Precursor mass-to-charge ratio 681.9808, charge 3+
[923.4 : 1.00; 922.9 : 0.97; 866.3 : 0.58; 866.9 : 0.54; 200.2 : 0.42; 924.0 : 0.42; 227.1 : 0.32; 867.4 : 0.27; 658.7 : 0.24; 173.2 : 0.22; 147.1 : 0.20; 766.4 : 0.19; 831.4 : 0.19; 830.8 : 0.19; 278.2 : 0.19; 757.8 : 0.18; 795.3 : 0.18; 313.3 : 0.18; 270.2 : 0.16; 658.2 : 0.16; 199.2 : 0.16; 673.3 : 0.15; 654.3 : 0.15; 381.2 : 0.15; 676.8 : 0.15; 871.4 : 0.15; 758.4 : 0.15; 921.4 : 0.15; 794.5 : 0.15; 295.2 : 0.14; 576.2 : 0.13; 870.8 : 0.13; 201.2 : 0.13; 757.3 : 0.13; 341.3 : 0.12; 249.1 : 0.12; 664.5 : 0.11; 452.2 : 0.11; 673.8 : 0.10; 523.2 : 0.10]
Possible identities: {"AKLAEQAERYDDMAACMK": 0.99}
Calculated monoisotopic mass: 2042.9224 Da | Precursor mass error: -0.9 ppm | Matched intensity: 38% | Bonds covered: 10 of 17 | Taxon: Homo sapiens | Precursor neutral mass: 2042.921 Da | Order not fixed by the main ion series: A1-K2, Q6-D12
Annotated peaks: 147.1 = y(1) | 200.2 = b(2) | 278.2 = y(2) | 295.2 = b(3)-H2O | 313.3 = b(3) | 381.2 = y(3) | 452.2 = y(4) | 523.2 = y(5) | 654.3 = y(6) | 766.4 = y(13)++ | 830.8 = y(14)++ | 866.3 = y(15)++ | 922.9 = y(16)++

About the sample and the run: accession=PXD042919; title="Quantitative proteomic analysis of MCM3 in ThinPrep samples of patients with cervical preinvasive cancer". The sample was prepared from Homo sapiens. Pilot clinical proteomics study testing whether proteins measured in residual ThinPrep cervical cytology samples (notably MCM3 and EVPL) can discriminate women with no lesion (NILM), ASC-US and low-grade lesion or worse (≥LSIL). These runs are the label-free DDA shotgun analyses of individual patient ThinPrep samples, measured in monthly batches on two Orbitrap instruments; targeted PRM was used for quantification. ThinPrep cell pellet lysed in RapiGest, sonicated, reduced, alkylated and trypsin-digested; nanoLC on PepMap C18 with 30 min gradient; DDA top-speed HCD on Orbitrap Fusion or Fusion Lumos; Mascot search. The sample: material: cervical cytology cells (ThinPrep liquid-based sample); method: Orbitrap Fusion Lumos, DDA. Enzyme used for proteolysis: trypsin. MS2 resolution: low (0.5 m/z tolerance).